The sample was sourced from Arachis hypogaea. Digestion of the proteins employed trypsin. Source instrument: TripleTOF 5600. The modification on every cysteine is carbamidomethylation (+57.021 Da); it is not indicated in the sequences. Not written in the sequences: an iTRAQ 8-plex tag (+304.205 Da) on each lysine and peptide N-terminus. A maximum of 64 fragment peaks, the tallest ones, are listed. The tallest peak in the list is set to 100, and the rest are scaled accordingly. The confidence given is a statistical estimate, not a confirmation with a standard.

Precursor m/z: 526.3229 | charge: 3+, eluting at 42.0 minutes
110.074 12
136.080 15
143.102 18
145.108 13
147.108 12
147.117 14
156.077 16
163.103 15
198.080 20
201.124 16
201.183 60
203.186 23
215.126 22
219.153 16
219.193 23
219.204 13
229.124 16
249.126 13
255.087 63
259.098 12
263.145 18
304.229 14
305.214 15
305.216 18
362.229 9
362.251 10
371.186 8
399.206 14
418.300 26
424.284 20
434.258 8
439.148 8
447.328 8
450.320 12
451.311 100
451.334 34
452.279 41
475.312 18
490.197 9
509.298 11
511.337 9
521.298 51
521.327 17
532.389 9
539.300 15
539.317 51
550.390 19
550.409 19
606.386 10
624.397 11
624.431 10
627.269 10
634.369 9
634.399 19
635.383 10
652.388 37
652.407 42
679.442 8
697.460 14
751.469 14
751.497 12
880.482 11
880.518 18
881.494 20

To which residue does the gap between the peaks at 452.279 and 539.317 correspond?
It works out to 87.038, which fits serine (S) (residue mass 87.032).

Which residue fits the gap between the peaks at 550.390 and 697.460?
The match is phenylalanine (F): gap 147.070, residue mass 147.068.

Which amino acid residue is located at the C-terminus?
K, lysine.

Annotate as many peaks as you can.
451.311 is y1; 550.390 is y2; 697.460 is y3; 452.279 is b1; 539.317 is b2; 652.388 is b3; 751.469 is b4; 880.518 is b5; 521.298 is b2-H2O; 634.399 is b3-H2O; 424.284 is a1; 624.397 is a3; 305.214 is whole tag

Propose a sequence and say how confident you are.
FSLVEFVK, secure

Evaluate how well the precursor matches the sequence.
The expected m/z is 526.3235, making the error -1.1 ppm.